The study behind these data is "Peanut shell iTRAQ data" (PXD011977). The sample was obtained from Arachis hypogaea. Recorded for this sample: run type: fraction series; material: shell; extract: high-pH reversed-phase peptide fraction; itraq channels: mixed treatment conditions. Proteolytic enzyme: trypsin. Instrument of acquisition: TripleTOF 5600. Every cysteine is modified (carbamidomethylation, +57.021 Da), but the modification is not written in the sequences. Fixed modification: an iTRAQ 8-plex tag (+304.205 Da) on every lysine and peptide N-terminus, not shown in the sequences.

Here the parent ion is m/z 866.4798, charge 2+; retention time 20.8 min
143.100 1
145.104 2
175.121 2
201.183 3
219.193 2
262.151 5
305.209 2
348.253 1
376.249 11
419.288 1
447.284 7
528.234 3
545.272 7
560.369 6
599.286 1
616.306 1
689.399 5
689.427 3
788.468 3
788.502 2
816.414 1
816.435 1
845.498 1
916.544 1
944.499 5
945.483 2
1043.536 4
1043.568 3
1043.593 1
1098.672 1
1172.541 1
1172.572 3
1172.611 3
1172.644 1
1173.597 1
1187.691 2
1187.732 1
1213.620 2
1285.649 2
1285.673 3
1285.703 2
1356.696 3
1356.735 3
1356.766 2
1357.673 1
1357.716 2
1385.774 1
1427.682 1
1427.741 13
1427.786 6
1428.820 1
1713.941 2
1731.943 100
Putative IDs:
- AALEVGASLAPGESR (prob. 0.99)
PTMs: only the fixed ones
Elemental formula: C67[13C]7H126N21[15N]O25
Calculated mass: 1730.9470 Da
Precursor mass error: -1.1 ppm
Matched intensity: 70%
Precursor neutral mass: 1730.945 Da
Fragment ions: 175.121 is y1 | 262.151 is y2 | 305.209 is cleaved tag | 348.253 is a1 | 376.249 is b1 | 419.288 is a2 | 447.284 is b2 | 528.234 is y5-NH3 | 545.272 is y5 | 560.369 is b3 | 599.286 is y6-NH3 | 616.306 is y6 | 689.427 is b4 | 788.468 is b5 | 816.414 is y8 | 845.498 is b6 | 916.544 is b7 | 1043.536 is y11 | 1172.572 is y12 | 1187.691 is b10 | 1285.673 is y13 | 1356.696 is y14 | 1731.943 is prec